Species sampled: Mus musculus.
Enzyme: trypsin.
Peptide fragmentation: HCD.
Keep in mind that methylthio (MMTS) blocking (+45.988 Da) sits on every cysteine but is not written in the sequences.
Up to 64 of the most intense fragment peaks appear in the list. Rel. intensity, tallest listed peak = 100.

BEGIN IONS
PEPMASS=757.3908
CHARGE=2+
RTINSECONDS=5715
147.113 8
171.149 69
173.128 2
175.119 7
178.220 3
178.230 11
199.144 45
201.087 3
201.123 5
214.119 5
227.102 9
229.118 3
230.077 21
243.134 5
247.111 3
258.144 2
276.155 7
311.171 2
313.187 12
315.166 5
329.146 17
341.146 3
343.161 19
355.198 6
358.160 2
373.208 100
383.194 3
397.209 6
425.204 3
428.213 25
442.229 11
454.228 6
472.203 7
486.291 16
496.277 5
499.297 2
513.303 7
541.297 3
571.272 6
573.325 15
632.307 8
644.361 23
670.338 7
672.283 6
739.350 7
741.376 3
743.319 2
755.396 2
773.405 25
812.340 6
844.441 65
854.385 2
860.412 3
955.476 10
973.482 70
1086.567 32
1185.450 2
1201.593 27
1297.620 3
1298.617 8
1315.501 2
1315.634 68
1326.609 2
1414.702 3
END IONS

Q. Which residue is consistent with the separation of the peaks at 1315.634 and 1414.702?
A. The difference is 99.068, which corresponds to valine (V), residue mass 99.068.

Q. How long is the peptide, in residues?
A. A total of 14 residues.

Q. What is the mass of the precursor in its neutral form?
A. Taking the proton mass 1.00728 off the m/z and then multiplying by 2 gives 1512.767 Da.

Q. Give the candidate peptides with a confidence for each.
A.
  VVNDLEAEASLPEK, probability 99%

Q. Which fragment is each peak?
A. 147.113 = y1; 276.155 = y2; 373.208 = y3; 486.291 = y4; 573.325 = y5; 644.361 = y6; 773.405 = y7; 844.441 = y8; 973.482 = y9; 1086.567 = y10; 1201.593 = y11; 1315.634 = y12; 1414.702 = y13; 199.144 = b2; 313.187 = b3; 428.213 = b4; 541.297 = b5; 670.338 = b6; 741.376 = b7; 258.144 = y2-H2O; 355.198 = y3-H2O; 755.396 = y7-H2O; 955.476 = y9-H2O; 1297.620 = y12-H2O; 1298.617 = y12-NH3; 171.149 = a2; 513.303 = a5; 173.128 = internal SL-CO; 201.087 = internal EA; 201.123 = internal SL; 214.119 = internal VN; 227.102 = internal PE; 229.118 = internal DL; 230.077 = internal ND; 243.134 = internal LE; 329.146 = internal VND; 343.161 = internal NDL; 358.160 = internal DLE; 442.229 = internal VNDL; 472.203 = internal NDLE

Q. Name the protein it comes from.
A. Nucleolar protein 16 (Nop16, Q9CPT5), residues 93 to 106.

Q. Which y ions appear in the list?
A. y1, y2, y3, y4, y5, y6, y7, y8, y9, y10, y11, y12 and y13.

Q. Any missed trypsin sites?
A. No site was missed.

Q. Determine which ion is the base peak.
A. That peak, m/z 373.208, is y3: the last 3 residues (PEK), charge 1+.